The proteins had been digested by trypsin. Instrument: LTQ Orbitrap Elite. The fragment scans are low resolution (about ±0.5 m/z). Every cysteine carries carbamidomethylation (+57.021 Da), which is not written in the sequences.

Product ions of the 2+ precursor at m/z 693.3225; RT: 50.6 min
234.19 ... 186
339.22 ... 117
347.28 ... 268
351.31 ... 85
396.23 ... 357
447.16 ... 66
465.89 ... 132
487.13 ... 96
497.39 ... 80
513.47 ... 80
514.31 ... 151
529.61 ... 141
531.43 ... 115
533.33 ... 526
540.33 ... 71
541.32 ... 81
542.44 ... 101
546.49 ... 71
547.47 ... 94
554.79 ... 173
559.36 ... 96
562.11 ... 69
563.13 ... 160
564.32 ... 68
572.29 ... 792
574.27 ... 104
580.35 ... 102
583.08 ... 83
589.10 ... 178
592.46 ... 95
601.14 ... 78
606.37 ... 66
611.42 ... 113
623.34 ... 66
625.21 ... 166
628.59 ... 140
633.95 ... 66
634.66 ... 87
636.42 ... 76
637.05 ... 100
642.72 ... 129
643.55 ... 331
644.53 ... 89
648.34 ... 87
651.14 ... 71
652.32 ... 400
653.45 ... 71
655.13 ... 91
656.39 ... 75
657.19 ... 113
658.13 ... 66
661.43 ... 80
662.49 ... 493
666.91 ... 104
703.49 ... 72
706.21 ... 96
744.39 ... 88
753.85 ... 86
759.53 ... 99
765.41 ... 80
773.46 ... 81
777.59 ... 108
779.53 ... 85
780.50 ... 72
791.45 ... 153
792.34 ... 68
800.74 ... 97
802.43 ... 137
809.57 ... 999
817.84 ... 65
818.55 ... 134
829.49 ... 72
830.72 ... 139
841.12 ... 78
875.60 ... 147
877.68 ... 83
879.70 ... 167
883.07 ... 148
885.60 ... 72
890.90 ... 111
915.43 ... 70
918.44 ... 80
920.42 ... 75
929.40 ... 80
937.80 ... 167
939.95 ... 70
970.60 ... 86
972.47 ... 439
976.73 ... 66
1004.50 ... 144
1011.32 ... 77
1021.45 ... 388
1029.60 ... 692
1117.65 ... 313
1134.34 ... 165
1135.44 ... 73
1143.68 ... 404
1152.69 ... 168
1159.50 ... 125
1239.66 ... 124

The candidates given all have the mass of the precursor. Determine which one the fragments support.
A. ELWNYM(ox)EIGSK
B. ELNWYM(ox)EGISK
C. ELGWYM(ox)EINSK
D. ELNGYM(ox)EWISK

Answer D: ELNGYM(ox)EWISK. Tally of matched b and y ions: 8 for A, 10 for B, 6 for C and 13 for D.

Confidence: secure
Peak annotations: 234.19 -> y2; 339.22 -> b3-H2O; 347.28 -> y3; 396.23 -> b4-H2O; 487.13 -> y7++; 533.33 -> y4; 559.36 -> b5-H2O; 572.29 -> y9++; 662.49 -> y5; 791.45 -> y6-H2O; 792.34 -> y6-H2O isotope; 809.57 -> y6; 972.47 -> y7; 1021.45 -> b8-H2O; 1029.60 -> y8; 1143.68 -> y9; 1152.69 -> b9; 1239.66 -> b10